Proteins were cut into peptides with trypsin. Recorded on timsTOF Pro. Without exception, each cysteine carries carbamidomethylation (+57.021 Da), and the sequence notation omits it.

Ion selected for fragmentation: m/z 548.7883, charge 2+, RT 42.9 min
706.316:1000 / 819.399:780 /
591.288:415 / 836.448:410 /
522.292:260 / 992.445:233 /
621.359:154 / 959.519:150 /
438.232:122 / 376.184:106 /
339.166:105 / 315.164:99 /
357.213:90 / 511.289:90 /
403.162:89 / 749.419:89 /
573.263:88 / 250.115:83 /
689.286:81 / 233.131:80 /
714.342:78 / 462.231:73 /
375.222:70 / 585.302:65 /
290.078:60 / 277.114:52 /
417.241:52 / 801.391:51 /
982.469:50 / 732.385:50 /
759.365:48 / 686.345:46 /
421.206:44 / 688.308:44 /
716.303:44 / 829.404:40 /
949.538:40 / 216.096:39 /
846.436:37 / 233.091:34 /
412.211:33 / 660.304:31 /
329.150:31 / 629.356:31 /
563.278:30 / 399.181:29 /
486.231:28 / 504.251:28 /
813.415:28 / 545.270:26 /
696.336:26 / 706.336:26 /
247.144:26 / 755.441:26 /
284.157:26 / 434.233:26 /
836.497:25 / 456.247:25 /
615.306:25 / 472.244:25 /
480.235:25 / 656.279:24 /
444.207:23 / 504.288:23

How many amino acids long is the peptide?
Number of residues: 9.

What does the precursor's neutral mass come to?
That works out to 1095.562 Da: (m/z − 1.00728) × 2.

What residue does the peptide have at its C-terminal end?
Lysine (K).

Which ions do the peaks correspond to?
375.22: y3 +EVK
522.29: y4 +F
621.36: y5 +V
749.42: y6 +Q
836.45: y7 +S
949.54: y8 +I
357.21: y3-H2O
732.39: y6-NH3
511.29: b5-CH4SO
233.13: a2
315.16: internal-SQV
376.18: internal-VFE
462.23: internal-SQVF

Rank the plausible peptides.
M(ox)ISQVFEVK, 0.99

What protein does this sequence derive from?
Alpha-2-macroglobulin-like protein 1 (A0A8C2I1S8, Cyprinus carpio), residues 211 to 219; number of other genes with the same peptide: 1.

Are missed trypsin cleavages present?
Count: 0.